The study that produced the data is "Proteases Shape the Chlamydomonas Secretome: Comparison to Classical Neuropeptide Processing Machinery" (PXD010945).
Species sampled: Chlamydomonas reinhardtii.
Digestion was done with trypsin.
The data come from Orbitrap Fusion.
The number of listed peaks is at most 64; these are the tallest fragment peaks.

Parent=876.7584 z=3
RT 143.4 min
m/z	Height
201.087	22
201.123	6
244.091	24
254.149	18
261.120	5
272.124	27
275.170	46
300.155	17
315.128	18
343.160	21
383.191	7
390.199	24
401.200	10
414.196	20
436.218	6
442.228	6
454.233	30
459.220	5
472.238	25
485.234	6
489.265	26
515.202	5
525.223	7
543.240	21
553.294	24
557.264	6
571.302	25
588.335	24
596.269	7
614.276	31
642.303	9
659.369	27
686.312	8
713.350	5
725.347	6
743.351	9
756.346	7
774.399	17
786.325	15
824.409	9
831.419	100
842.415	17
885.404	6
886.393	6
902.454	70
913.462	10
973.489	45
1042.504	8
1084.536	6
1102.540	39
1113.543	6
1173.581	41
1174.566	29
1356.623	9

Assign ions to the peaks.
{"int EA": 201.087, "y2-NH3": 201.123, "int AGD": 244.091, "b3-H2O": 254.149, "int VGD": 272.124, "y3": 275.170, "int VEA": 300.155, "int AAGD": 315.128, "int AVGD": 343.160, "b4-H2O": 383.191, "y4": 390.199, "b4": 401.200, "b5-H2O": 454.233, "b5": 472.238, "y5": 489.265, "b6-H2O": 553.294, "b6": 571.302, "y6": 588.335, "y7": 659.369, "b8-H2O": 725.347, "b8": 743.351, "y8": 774.399, "b9-H2O": 824.409, "y9": 831.419, "b9": 842.415, "y20-NH3²⁺": 885.404, "y10": 902.454, "b10": 913.462, "y11": 973.489, "b11": 1042.504, "y12-H2O": 1084.536, "y12": 1102.540, "b12": 1113.543, "y13": 1173.581, "b15": 1356.623}

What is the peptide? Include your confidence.
* ATVEAVGDVAEAAGDVAEAAGDAVVDGAK | 0.99

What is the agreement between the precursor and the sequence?
Using the theoretical m/z of 876.7594, one obtains an error of -1.1 ppm.

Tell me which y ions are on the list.
y3, y4, y5, y6, y7, y8, y9, y10, y11, y12 and y13.